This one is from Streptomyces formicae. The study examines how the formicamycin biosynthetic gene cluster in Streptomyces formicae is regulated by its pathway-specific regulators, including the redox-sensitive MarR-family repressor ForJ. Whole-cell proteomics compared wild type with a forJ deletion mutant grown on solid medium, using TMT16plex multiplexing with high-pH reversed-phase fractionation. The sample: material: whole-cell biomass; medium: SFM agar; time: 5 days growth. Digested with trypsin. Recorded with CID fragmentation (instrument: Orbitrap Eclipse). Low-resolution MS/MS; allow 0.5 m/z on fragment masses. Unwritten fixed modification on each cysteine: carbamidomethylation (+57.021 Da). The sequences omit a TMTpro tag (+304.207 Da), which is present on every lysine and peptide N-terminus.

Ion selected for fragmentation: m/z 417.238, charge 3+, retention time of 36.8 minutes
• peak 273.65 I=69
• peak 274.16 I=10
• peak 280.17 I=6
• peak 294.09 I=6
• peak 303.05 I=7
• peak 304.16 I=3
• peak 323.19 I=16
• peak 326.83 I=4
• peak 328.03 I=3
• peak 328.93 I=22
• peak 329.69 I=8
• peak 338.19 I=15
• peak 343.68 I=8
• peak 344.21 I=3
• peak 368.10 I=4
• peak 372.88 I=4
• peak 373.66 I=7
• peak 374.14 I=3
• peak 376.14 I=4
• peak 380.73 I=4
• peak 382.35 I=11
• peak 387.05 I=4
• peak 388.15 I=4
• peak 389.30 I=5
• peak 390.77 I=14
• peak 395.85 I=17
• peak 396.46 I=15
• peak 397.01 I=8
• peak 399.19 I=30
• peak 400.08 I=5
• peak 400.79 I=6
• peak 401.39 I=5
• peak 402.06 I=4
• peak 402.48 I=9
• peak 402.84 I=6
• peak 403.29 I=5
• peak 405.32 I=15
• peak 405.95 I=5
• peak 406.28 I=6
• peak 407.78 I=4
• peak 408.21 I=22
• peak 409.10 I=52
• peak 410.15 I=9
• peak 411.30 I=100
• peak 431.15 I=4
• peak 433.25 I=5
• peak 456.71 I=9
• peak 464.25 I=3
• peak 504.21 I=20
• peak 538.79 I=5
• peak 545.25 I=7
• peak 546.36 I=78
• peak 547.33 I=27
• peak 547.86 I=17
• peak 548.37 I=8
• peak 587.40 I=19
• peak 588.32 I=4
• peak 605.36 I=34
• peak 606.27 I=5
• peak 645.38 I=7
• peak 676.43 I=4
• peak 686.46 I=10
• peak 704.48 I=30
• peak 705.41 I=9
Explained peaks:
- 338.19: y2+ +YR
- 546.36: y4+ +HA
- 273.65: y4++
- 645.38: y5+ +V
- 323.19: y5++
- 433.25: b2+ +AG
- 504.21: b3+ +A
- 605.36: b4+ +T
- 704.48: b5+ +V
- 456.71: b7++ +HA
- 587.40: b4-H2O+
- 686.46: b5-H2O+
- 405.32: a2+
- 409.10: y3+ or y7++
- 411.30: precursor-H2O+++
- 547.33: y4+ 13C
- 588.32: b4-H2O+ 13C
- 606.27: b4+ 13C
- 705.41: b5+ 13C
What it could be:
1. AGATVHAYR, 99%
Modified residues: only the fixed ones
Theoretical neutral mass: 1248.6900 Da
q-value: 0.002
Measured neutral mass: 1248.692 Da